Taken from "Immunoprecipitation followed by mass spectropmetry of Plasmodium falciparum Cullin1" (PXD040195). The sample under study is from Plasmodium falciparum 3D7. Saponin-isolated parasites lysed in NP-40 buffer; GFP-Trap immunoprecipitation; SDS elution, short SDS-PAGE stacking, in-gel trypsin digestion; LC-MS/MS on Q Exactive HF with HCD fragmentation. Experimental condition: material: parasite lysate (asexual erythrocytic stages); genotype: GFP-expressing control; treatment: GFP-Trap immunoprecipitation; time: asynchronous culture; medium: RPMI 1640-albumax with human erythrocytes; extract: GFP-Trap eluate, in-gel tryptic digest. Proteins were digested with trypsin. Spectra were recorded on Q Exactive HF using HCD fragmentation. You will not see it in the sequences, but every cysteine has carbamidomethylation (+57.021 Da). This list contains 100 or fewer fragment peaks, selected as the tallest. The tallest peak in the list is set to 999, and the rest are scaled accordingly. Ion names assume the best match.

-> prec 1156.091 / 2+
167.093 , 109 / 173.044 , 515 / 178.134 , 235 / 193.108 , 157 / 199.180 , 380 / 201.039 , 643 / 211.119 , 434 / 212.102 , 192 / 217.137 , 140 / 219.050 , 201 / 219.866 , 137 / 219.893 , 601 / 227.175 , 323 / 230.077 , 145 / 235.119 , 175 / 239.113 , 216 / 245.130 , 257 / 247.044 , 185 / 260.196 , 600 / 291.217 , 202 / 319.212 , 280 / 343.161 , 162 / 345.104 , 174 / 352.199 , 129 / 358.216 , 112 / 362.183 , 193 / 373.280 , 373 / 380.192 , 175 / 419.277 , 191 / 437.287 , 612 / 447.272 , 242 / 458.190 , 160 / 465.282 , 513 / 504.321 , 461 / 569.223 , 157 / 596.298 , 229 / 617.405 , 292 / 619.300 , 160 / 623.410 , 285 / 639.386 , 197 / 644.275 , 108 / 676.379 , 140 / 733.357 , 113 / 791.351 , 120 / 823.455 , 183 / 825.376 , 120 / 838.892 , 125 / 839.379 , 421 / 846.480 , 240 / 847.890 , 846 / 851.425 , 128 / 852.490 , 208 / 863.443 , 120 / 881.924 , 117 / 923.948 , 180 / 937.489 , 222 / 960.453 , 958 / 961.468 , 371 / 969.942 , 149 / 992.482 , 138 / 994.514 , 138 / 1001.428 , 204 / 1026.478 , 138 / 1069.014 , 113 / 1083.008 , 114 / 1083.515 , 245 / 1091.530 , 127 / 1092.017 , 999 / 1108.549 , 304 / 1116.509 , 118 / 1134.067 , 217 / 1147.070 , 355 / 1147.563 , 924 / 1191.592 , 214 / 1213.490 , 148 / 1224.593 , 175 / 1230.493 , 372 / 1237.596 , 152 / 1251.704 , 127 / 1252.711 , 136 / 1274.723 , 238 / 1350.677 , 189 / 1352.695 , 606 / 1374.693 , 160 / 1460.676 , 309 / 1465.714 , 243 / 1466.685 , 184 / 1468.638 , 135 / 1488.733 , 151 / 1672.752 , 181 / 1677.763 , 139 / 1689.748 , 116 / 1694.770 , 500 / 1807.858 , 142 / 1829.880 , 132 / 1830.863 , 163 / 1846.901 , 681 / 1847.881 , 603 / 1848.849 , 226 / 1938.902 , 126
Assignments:
b15(2+): 847.89
y16: 1846.90
a4: 437.29
y2: 260.20
b4: 465.28
b15: 1694.77
y4: 504.32
TH-CO internal: 211.12
b15-NH3(2+): 839.38
a2: 199.18
y3: 373.28
b2: 227.18
b10: 1108.55
y5: 617.41
IM internal: 245.13
b13: 1465.71
b4-H2O: 447.27
y7: 846.48
b8: 937.49
TH internal: 239.11
PN internal: 212.10
b12: 1350.68
y16(2+): 923.95
HP internal: 235.12
DND internal: 345.10
LDN internal: 343.16
b11(2+): 619.30
y12: 1374.69
LDND internal: 458.19
b11: 1237.60
y13: 1488.73
DN internal: 230.08
b16: 1807.86
IM-CO internal: 217.14
b6: 676.38
b15-NH3: 1677.76
y17(2+): 992.48
b9: 994.51
y16-NH3: 1829.88
ITH internal: 352.20
b10-NH3: 1091.53
b17: 1938.90
b15-H2O(2+): 838.89
b13(2+): 733.36
IML internal: 358.22
PNFNGN internal: 644.28
Best match: IITHPNFNGNT(+27.99)LDNDIMLIK 90%
Modifications: formylation on T11
Theoretical neutral mass: 2310.1678 Da
Matched intensity: 45%
Bond coverage: 15 of 19
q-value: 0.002
Species: Sus scrofa
Observed mass: 2310.167 Da
Stretches of unproven order: P5-N6, N14-D15, I19-K20